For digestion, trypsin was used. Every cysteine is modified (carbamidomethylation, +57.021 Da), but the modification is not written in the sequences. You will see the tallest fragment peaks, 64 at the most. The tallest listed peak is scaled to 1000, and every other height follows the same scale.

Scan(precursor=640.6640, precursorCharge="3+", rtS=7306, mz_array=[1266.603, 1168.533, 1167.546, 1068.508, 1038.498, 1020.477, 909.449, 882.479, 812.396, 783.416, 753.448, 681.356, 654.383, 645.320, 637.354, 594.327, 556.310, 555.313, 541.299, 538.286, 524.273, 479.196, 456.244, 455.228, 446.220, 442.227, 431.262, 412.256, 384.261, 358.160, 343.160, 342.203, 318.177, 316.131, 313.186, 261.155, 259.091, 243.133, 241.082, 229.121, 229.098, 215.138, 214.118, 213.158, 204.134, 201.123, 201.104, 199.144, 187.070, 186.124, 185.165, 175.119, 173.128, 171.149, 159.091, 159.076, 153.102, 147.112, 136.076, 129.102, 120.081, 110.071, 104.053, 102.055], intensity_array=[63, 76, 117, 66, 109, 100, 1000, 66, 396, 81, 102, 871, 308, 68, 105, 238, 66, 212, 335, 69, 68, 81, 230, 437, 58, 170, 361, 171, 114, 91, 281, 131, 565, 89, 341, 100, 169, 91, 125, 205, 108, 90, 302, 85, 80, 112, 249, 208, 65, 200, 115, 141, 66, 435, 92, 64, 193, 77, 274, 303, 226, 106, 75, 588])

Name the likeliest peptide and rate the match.
VVNVEIVEEPMSYIGGGK
Certainty: secure, 99%

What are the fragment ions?
y9 at 909.449, y7 at 681.356, imm(E) at 102.055, y4 at 318.177, y9^2 at 455.228, a2 at 171.149, y8 at 812.396, y5 at 431.262, b3 at 313.186, b5 at 541.299, b6 at 654.383, y1-18 at 129.102, VN internal at 214.118, NVE internal at 343.160, imm(Y) at 136.076, PM-28 internal at 201.104, y6 at 594.327, NVEI internal at 456.244, b2 at 199.144, y2-18 at 186.124, b4 at 412.256, VNVE internal at 442.227, EE internal at 259.091, VEI internal at 342.203, EE-18 internal at 241.082, y11 at 1167.546, IV-28 internal at 185.165, a4 at 384.261, y10 at 1038.498, PM internal at 229.098, b6-17 at 637.354, b7 at 753.448, y3 at 261.155, y10-18 at 1020.477, EI internal at 243.133, VEE internal at 358.160, EI-28 internal at 215.138, PMS internal at 316.131, IV internal at 213.158, PMSY internal at 479.196, y2 at 204.134, y1 at 147.112, imm(M) at 104.053, b5-17 at 524.273, y12 at 1266.603, y9-18^2 at 446.220

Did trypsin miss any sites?
No missed cleavages.